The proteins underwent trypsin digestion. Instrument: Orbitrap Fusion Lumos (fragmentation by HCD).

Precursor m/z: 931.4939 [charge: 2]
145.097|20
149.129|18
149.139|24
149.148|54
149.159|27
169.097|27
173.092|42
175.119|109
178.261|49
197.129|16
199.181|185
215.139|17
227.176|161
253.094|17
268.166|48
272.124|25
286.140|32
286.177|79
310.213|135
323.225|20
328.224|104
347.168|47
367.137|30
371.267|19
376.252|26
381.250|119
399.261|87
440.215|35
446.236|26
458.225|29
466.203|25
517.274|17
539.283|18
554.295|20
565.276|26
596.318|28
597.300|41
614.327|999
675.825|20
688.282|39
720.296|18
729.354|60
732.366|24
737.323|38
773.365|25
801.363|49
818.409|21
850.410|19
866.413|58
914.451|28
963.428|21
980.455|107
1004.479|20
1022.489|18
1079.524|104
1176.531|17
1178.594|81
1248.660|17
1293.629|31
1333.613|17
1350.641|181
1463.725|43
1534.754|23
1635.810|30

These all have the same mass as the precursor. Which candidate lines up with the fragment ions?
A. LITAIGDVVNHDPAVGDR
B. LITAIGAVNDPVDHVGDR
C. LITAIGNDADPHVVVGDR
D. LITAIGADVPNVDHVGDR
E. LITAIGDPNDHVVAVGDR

The answer is A, LITAIGDVVNHDPAVGDR. Matched b and y ions by option: 22 for A, 14 for B, 14 for C, 14 for D and 16 for E.

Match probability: 99%
Fragment matches:
* 145.097 = internal TA-CO
* 169.097 = internal PA
* 173.092 = internal TA
* 175.119 = y1
* 197.129 = internal IT-H2O
* 199.181 = a2
* 215.139 = internal IT
* 227.176 = b2
* 253.094 = internal HD
* 268.166 = internal PAV
* 272.124 = internal GDV
* 286.140 = internal IGD
* 286.177 = internal ITA
* 310.213 = b3-H2O
* 328.224 = b3
* 347.168 = y3
* 367.137 = internal NHD
* 371.267 = a4
* 381.250 = b4-H2O
* 399.261 = b4
* 440.215 = internal PAVGD
* 446.236 = y4
* 466.203 = internal VNHD
* 517.274 = y5
* 596.318 = y6-H2O
* 597.300 = y6-NH3
* 614.327 = y6
* 675.825 = y13 2+
* 729.354 = y7
* 732.366 = y14 2+
* 818.409 = y16 2+
* 866.413 = y8
* 963.428 = y9-NH3
* 980.455 = y9
* 1079.524 = y10
* 1178.594 = y11
* 1248.660 = b12
* 1293.629 = y12
* 1333.613 = y13-NH3
* 1350.641 = y13
* 1463.725 = y14
* 1534.754 = y15
* 1635.810 = y16